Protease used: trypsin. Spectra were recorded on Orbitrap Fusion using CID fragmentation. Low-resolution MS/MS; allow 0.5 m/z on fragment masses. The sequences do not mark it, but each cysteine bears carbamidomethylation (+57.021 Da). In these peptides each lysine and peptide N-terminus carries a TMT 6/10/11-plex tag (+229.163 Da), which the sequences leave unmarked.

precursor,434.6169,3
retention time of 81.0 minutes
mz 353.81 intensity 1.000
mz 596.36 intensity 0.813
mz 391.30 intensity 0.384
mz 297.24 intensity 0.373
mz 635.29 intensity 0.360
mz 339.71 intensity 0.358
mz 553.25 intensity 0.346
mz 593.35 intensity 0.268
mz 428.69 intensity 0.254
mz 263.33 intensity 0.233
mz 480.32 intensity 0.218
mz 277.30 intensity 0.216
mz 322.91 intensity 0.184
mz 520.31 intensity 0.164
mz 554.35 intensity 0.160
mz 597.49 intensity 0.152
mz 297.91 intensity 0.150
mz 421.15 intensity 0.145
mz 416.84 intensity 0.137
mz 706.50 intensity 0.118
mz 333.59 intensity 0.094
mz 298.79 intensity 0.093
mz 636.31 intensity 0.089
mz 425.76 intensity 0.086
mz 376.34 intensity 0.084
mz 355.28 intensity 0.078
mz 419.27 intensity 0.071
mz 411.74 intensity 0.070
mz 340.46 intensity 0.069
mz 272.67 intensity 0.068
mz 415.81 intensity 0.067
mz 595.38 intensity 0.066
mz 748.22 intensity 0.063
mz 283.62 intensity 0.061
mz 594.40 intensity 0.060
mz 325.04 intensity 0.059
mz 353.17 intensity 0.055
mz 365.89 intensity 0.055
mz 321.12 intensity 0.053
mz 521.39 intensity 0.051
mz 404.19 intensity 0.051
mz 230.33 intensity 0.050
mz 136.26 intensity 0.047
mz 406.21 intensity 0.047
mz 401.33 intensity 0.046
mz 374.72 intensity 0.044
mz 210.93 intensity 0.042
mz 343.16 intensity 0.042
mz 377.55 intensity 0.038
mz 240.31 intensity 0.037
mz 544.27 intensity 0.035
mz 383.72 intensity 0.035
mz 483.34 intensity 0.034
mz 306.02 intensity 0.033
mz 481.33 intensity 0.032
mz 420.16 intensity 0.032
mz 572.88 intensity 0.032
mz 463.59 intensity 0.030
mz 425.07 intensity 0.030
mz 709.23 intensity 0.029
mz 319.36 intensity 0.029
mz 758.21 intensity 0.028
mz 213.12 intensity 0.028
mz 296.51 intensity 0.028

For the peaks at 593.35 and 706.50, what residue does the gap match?
The distance between the peaks is 113.15, which fits the residue mass of leucine or isoleucine (L/I), 113.08.

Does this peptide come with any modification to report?
The answer is no.

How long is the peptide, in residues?
Peptide length = 7 residues.

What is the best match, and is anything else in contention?
LHLLYGK - very likely

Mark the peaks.
353.81: b4++; 596.36: y3; 297.24: b3++; 593.35: b3; 428.69: precursor-H2O+++; 480.32: b2 or y6++; 597.49: y3 isotope; 706.50: b4; 376.34: y1; 355.28: y4++; 411.74: y5++; 594.40: b3 isotope

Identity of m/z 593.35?
m/z 593.35 is labelled b3, which refers to the first 3 residues (LHL), charge 1+.

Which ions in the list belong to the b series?
b3 and b4.

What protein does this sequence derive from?
Adhesion G-protein coupled receptor G1 (ADGRG1, Q9Y653), residues 101 to 107.

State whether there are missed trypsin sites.
No missed cleavages.